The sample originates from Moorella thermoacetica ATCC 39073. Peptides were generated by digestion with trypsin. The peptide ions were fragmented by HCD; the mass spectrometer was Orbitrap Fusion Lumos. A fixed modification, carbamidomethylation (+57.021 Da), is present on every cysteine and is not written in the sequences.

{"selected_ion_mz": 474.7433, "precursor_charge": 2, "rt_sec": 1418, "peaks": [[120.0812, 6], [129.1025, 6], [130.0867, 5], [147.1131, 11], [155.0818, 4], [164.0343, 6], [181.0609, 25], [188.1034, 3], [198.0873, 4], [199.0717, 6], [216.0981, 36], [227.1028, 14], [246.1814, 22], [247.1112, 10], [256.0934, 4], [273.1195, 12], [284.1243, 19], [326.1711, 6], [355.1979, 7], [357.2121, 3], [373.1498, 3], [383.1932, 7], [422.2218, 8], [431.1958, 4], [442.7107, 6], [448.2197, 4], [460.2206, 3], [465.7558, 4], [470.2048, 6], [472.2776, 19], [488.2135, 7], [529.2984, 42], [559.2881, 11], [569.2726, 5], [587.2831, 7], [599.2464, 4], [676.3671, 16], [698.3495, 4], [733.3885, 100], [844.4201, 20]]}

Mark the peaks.
147.11: y1; 246.18: y2; 472.28: y4; 529.30: y5; 676.37: y6; 733.39: y7; 216.10: b2; 273.12: b3; 129.10: y1-18; 130.09: y1-17; 357.21: y3-18; 844.42: y8-17; 422.22: y8-18^2; 198.09: b2-18; 199.07: b2-17; 256.09: b3-17; 188.10: a2; 155.08: int GP; 227.10: int PE; 284.12: int GPE; 326.17: int PEV; 383.19: int GPEV; 431.20: int FGPE; 120.08: Imm-F

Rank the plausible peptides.
  SQGFGPEVK, confident

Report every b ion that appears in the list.
b2 and b3.